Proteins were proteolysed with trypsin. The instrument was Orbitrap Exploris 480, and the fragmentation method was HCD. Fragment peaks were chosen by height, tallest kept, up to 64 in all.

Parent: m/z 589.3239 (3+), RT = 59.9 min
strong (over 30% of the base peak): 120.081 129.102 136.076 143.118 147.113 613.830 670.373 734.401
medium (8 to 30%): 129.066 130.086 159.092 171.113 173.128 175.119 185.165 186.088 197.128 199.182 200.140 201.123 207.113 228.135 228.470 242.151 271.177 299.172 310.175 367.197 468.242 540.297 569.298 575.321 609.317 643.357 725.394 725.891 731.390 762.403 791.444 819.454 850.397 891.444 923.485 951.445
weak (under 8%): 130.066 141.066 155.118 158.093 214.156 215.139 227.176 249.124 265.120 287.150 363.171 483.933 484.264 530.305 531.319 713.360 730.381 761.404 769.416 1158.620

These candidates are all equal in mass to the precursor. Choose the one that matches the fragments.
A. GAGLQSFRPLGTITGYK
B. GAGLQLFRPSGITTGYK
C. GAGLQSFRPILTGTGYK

B = GAGLQLFRPSGITTGYK. Matching the b and y ions to the spectrum gives 10 for A, 14 for B and 10 for C.

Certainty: confident
Annotation:
y1	147.113
y2	310.175
y3	367.197
y4	468.242
y5	569.298
y9	923.485
y10^2	540.297
y11^2	613.830
y12^2	670.373
y13^2	734.401
y15^2	819.454
b2	129.066
b3	186.088
b4	299.172
y1-H2O	129.102
y1-NH3	130.086
y13-H2O^2	725.394
y13-NH3^2	725.891
a3	158.093
a4	271.177
int GL-CO	143.118
int GL	171.113
int IT-H2O	197.128
int LQ-CO	214.156
int IT	215.139
int LQ	242.151
imm F	120.081
imm Y	136.076